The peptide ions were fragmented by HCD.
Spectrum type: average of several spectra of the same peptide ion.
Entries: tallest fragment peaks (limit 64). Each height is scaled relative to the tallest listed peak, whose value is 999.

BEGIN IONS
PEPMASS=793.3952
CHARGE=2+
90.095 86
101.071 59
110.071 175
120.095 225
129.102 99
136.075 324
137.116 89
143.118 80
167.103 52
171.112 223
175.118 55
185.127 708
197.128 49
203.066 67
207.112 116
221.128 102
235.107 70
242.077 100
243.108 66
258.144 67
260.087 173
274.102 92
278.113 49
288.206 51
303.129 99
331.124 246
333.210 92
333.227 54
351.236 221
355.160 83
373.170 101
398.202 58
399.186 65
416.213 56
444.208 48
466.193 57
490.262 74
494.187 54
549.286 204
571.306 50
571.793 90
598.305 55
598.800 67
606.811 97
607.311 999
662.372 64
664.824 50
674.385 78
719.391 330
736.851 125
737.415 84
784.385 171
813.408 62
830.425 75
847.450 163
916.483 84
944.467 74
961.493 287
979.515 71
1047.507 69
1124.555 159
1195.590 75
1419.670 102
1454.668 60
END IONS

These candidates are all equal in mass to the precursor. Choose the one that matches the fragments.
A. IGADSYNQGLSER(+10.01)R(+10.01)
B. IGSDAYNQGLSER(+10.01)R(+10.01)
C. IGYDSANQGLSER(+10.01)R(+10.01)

The answer is B.

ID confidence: confident, 99%
Peak annotations:
immonium Q 101.071
immonium Y 136.075
a2 143.118
b2 171.112
y1 185.127
int(SD) 203.066
int(AY-28) 207.112
int(AY) 235.107
int(GSD-18) 242.077
int(NQ) 243.108
b3 258.144
int(GSD) 260.087
int(SDA) 274.102
int(YN) 278.113
int(GSDA) 331.124
y2-18 333.227
y2 351.236
b4-18 355.160
b4 373.170
a5 416.213
b5 444.208
y8^2 490.262
y9^2 571.793
y10-18^2 598.305
y10-17^2 598.800
y10^2 607.311
y11^2 664.824
y13^2 736.851
y6 737.415
p-18^2 784.385
y8 979.515